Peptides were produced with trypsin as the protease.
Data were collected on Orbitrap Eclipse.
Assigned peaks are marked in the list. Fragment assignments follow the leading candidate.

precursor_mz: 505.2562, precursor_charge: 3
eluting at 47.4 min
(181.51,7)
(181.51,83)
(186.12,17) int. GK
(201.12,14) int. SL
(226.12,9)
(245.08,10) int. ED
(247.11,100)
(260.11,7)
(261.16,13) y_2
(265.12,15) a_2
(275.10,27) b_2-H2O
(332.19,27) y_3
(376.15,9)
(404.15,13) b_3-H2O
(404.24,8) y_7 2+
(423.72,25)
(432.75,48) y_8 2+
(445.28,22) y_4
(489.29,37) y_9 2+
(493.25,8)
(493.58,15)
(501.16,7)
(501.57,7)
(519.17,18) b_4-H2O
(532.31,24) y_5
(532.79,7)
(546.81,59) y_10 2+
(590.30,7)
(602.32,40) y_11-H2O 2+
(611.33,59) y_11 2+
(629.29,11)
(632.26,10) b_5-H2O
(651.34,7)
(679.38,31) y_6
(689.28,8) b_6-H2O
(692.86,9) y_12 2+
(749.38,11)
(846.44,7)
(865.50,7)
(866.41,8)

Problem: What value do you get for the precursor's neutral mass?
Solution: 1512.747 Da, where the mass equals 3 times (m/z − 1.00728).

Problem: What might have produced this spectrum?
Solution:
* EYEDLGKFSLANK, 0.99

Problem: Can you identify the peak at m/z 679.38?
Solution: m/z: 679.38 | Ion: y_6 | Description: the last 6 residues (FSLANK), charge 1+